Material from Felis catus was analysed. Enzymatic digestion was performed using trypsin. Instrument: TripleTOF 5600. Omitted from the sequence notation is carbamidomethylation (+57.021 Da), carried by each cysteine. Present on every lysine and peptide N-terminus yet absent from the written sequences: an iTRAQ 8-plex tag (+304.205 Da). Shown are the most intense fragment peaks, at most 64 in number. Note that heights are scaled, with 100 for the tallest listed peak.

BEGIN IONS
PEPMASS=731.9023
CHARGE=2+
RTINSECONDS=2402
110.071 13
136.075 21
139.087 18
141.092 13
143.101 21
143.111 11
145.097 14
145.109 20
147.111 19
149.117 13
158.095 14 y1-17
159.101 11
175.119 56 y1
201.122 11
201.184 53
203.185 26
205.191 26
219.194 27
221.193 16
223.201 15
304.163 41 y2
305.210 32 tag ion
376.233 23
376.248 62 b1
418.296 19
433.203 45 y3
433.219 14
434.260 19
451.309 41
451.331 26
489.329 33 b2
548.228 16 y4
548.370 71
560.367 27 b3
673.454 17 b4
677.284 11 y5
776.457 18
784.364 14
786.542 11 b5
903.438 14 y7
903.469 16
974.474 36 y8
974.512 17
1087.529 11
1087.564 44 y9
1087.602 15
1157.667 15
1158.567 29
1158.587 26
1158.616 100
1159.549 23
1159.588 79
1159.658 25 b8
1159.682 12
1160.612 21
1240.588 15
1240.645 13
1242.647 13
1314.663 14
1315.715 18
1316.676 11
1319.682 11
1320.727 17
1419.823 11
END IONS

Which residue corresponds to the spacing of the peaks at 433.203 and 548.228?
Delta = 115.025; match: aspartate (D) (residue mass 115.027).

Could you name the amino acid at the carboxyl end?
R (arginine).

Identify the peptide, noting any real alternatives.
ALALLEDEER
Confidence: 99%
Competing matches: none